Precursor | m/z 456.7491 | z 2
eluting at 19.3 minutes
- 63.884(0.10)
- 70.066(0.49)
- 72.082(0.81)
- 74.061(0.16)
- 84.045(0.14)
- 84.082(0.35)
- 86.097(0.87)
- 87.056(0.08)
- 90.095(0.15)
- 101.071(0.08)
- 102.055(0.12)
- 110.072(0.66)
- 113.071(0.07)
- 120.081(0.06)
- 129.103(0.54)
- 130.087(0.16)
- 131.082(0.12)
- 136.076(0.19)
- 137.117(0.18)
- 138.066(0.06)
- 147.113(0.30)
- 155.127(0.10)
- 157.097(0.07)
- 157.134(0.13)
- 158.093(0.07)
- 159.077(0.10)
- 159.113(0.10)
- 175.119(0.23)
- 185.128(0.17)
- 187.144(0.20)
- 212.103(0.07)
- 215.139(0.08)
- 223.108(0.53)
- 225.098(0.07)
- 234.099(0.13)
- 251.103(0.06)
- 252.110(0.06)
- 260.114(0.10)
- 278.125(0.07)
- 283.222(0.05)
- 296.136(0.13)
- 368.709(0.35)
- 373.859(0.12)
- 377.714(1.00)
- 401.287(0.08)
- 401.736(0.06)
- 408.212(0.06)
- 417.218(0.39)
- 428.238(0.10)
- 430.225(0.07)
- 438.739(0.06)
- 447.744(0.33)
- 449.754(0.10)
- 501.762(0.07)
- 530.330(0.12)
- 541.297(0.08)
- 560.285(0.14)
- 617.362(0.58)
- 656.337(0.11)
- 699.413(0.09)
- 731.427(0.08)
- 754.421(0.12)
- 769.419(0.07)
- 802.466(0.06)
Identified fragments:
175.119 y1
401.287 y3
530.330 y4
617.362 y5
754.421 y6
377.714 y6^2+
428.238 y7^2+
159.077 b2
296.136 b3
158.093 y1-NH3
368.709 y6-H2O^2+
278.125 b3-H2O
131.082 a2
447.744 p-H2O^2+
74.061 imm T
84.045 imm E-H2O
86.097 imm L/I
102.055 imm E
110.072 imm H
Match: GTHSELLR - 0.99
Formula: C38H65N13O13
Theoretical neutral mass: 911.4825 Da
Share of listed intensity explained: 43%
Observed mass: 911.484 Da
Residues the ladder does not order: none

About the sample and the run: Biological source: Drosophila melanogaster. Recorded for this sample: strain: S2R+; material: cells; silac mix: Hakai knockdown (heavy) vs lacZ control knockdown (light), forward. Proteolytic enzyme: trypsin. The peptide ions were fragmented by HCD; the mass spectrometer was Q Exactive Plus.